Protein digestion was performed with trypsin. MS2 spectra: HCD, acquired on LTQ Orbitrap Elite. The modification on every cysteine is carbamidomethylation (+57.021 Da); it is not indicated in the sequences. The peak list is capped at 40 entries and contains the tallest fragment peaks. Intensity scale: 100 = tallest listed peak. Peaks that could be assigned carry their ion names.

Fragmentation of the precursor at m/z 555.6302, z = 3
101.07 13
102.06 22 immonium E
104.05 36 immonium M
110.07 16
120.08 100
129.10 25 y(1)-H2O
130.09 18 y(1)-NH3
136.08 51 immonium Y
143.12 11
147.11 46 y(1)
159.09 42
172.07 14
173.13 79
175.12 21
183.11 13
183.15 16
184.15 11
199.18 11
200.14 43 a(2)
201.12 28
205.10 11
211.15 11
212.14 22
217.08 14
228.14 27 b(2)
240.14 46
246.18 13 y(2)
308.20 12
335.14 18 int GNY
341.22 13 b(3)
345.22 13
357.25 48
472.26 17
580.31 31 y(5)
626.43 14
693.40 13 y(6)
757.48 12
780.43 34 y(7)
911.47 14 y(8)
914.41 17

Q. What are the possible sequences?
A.
1) NLLNGEIMSLGNYVK	0.99

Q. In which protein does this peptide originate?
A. SAM complex subunit (SAM50, A0A1D8PKC1), residues 92 to 106.

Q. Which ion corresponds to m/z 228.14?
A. m/z 228.14 = b(2); the first 2 residues (NL), charge 1+.

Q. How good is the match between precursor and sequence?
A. A theoretical m/z of 555.6274 puts the error at +5.1 ppm.

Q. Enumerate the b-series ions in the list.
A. b2 and b3.